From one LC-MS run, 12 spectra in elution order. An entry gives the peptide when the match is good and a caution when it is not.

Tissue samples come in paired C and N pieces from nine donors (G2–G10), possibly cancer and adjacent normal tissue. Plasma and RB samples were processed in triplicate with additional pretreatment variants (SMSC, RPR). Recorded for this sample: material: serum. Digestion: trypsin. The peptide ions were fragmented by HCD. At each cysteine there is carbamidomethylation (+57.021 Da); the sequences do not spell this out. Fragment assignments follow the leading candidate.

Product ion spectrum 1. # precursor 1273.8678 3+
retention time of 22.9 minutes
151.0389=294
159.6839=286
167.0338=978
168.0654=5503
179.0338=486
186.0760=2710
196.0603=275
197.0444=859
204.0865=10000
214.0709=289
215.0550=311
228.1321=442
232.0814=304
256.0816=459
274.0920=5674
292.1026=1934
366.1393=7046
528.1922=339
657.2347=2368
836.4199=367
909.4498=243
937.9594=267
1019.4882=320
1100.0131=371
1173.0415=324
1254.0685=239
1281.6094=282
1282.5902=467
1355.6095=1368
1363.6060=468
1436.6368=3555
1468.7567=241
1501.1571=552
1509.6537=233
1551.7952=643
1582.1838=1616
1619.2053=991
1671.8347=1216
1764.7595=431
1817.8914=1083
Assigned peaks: -
Peptide candidates: none found

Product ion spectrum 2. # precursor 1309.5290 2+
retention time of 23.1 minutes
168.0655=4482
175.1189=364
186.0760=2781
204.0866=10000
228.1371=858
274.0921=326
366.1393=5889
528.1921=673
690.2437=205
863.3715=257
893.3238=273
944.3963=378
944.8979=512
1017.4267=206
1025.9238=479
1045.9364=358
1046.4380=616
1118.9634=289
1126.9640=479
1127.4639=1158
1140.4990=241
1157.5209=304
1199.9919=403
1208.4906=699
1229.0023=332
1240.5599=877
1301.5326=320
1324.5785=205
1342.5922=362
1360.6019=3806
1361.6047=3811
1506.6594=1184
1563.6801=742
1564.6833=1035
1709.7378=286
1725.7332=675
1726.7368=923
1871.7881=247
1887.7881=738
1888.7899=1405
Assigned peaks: -
Peptide candidates: no confident match

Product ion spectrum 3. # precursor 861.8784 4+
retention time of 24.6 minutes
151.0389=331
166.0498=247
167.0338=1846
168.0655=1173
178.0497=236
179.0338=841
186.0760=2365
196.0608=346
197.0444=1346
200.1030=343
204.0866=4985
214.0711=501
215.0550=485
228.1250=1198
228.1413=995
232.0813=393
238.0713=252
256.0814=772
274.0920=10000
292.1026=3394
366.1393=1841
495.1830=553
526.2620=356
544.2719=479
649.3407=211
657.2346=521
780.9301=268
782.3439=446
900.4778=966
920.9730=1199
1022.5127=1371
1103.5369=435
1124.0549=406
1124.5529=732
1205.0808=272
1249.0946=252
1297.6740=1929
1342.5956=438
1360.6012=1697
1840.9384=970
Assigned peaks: -
Peptide candidates: no reliable match

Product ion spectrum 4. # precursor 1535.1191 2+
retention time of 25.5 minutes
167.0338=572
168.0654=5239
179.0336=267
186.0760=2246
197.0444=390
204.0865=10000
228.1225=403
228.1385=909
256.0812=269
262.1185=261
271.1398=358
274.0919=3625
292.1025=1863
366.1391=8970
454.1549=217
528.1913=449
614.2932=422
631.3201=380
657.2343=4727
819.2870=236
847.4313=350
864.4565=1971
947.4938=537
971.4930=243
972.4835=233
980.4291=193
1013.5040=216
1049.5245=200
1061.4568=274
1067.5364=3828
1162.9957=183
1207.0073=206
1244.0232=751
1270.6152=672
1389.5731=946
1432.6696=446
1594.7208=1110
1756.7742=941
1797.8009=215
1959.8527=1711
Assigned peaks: 204.0865 [HexNAc] | 366.1391 [HexHexNAc] | 168.0654 [HexNAc-2H2O] | 657.2343 [HexHexNAcNeuAc] | 1067.5364 [Y1] | 274.0919 [NeuAc-H2O] | 186.0760 [HexNAc-H2O] | 864.4565 [Y0] | 292.1025 [NeuAc] | 1594.7208 [Y4] | 1756.7742 [Y5] | 1270.6152 [Y2] | 528.1913 [Hex2HexNAc] | 1432.6696 [Y3] | 614.2932 [b6-NH3] | 631.3201 [b6] | 271.1398 [b3] | 262.1185 [internal NF]
Peptide candidates:
1. GVNFN(+2204.77)VSK (fairly confident)
Stretches of unproven order: G1-N3, F4-V6, S7-K8

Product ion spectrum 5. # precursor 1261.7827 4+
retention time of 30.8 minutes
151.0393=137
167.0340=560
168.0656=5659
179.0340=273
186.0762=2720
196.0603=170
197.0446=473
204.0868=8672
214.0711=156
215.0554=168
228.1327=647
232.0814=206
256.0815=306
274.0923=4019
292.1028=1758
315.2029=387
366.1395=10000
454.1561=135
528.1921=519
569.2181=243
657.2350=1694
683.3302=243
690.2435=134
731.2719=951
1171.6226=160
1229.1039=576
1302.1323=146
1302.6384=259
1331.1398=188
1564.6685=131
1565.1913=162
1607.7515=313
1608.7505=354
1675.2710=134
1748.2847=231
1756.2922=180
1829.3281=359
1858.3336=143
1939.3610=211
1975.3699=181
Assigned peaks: -
Peptide candidates: none found

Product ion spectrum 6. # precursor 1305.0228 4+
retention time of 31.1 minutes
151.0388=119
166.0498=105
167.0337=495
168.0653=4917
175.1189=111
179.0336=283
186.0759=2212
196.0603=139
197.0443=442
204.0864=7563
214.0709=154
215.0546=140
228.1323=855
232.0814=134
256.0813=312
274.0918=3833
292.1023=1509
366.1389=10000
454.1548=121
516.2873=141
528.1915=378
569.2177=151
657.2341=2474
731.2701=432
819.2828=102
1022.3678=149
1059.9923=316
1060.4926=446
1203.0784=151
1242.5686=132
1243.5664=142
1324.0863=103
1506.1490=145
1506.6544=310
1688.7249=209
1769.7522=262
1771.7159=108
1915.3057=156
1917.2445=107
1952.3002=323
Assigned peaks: -
Peptide candidates: none found

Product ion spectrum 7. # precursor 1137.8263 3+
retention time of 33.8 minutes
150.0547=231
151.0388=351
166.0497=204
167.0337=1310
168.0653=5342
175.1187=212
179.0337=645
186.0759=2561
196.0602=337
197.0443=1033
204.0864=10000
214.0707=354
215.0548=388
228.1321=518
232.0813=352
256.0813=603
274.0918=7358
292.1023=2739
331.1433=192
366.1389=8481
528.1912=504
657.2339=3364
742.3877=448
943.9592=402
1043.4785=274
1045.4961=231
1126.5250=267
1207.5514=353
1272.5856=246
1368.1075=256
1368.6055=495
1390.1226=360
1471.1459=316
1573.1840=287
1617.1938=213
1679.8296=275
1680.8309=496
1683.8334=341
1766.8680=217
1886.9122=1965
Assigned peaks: 204.0864 [HexNAc] | 366.1389 [HexHexNAc] | 168.0653 [HexNAc-2H2O] | 186.0759 [HexNAc-H2O] | 1886.9122 [Y1] | 228.1321 [internal NL] | 528.1912 [Hex2HexNAc] | 742.3877 [y5] | 943.9592 [Y1++] | 1207.5514 [Y4++] | 1683.8334 [Y0] | 1043.4785 [y8] | 1126.5250 [Y3++] | 1272.5856 [y10] | 1045.4961 [Y2++] | 175.1187 [y1]
Peptide candidates:
1. LANLTQGEDQYYLR plus an N-glycan near 1728 Da; its composition is open (fairly confident)

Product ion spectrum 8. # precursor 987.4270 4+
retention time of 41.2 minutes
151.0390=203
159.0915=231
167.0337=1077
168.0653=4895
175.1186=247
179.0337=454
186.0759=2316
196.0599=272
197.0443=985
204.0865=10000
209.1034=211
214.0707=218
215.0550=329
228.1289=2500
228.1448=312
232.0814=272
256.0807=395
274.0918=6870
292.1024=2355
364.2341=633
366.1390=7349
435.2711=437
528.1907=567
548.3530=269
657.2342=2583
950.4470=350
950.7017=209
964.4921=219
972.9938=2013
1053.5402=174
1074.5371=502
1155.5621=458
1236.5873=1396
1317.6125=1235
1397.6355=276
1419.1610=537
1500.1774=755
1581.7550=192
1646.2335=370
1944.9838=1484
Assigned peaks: 204.0865 [HexNAc] | 366.1390 [HexHexNAc] | 274.0918 [NeuAc-H2O] | 168.0653 [HexNAc-2H2O] | 657.2342 [HexHexNAcNeuAc] | 292.1024 [NeuAc] | 186.0759 [HexNAc-H2O] | 972.9938 [Y1++] | 1944.9838 [Y1] | 1236.5873 [Y4++] | 1317.6125 [Y5++] | 364.2341 [b3] | 528.1907 [Hex2HexNAc] | 1074.5371 [Y2++] | 1155.5621 [Y3++] | 435.2711 [b4] | 548.3530 [b5] | 175.1186 [y1] | 209.1034 [internal HA]
Peptide candidates:
1. LLHALGGDDFLGMLN(+2204.77)R (fairly confident)
Stretches of unproven order: L1-H3, G6-N15

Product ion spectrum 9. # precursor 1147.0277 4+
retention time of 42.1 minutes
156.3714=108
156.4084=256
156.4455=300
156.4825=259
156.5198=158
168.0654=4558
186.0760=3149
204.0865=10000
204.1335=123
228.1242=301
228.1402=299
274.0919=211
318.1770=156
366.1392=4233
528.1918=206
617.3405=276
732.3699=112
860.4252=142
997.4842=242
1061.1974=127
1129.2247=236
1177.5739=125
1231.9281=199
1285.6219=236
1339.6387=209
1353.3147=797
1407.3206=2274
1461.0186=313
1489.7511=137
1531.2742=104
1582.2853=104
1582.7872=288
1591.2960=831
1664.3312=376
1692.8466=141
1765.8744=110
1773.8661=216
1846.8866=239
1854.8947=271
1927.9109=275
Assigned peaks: 204.0865 [HexNAc] | 168.0654 [HexNAc-2H2O] | 366.1392 [HexHexNAc] | 186.0760 [HexNAc-H2O] | 1591.2960 [Y1++] | 1664.3312 [Y1+Fuc++] | 617.3405 [y5] | 1854.8947 [Y4++] | 997.4842 [y8] | 1773.8661 [Y3++] | 528.1918 [Hex2HexNAc] | 318.1770 [y3] | 860.4252 [y7] | 1692.8466 [Y2++] | 1489.7511 [Y0++] | 1061.1974 [Y1+++] | 1177.5739 [Y2+Fuc+++] | 204.1335 [y2] | 732.3699 [y6] | 1765.8744 [Y2+Fuc++]
Peptide candidates:
1. EEQYN(+1606.59)STYRVVSVLTVLHQDWLNGK (fairly confident)
Stretches of unproven order: E1-L17, W21-L22, G24-K25

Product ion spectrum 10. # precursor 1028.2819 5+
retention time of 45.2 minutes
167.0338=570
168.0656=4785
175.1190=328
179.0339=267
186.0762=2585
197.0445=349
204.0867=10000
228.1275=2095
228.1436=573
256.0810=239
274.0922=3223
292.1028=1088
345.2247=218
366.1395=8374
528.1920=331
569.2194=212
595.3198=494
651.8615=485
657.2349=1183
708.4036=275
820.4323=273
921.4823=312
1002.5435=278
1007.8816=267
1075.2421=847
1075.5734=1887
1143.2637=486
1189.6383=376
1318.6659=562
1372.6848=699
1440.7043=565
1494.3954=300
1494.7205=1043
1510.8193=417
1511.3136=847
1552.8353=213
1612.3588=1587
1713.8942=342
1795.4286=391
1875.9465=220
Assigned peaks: -
Peptide candidates: unknown

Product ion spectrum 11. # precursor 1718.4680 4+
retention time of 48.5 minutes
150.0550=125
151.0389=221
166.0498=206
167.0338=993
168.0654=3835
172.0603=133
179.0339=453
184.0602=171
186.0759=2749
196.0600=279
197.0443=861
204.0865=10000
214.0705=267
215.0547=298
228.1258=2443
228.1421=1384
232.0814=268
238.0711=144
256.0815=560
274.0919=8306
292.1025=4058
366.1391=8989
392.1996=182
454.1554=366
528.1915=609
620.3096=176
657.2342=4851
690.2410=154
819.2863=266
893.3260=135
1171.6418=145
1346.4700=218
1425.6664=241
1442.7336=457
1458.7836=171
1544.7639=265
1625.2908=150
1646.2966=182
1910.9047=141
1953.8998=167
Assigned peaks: -
Peptide candidates: no peptide assigned

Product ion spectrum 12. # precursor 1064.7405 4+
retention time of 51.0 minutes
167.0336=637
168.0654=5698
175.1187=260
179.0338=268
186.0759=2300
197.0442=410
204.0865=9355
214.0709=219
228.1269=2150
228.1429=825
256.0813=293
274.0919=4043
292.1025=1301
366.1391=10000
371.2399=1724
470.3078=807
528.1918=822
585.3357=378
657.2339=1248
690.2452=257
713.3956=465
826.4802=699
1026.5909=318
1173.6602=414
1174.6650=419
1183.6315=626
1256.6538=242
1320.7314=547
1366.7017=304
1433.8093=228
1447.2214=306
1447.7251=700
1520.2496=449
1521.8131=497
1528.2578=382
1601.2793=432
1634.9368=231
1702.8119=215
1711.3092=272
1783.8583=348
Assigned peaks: 366.1391 [HexHexNAc] | 204.0865 [HexNAc] | 168.0654 [HexNAc-2H2O] | 186.0759 [HexNAc-H2O] | 371.2399 [y3] | 528.1918 [Hex2HexNAc] | 470.3078 [y4] | 1447.7251 [Y4++ M+1] | 826.4802 [y7] | 1183.6315 [Y1++] | 1320.7314 [y11] | 713.3956 [y6] | 1174.6650 [y10 M+1] | 1173.6602 [y10] | 1528.2578 [Y5++] | 585.3357 [y5] | 1026.5909 [y9] | 1447.2214 [Y4++] | 175.1187 [y1] | 1256.6538 [Y1+Fuc++] | 1433.8093 [y12]
Peptide candidates:
1. VSNQTLSLFFTVLQDVPVR plus an N-glycan near 2093 Da; its composition is open (fairly confident)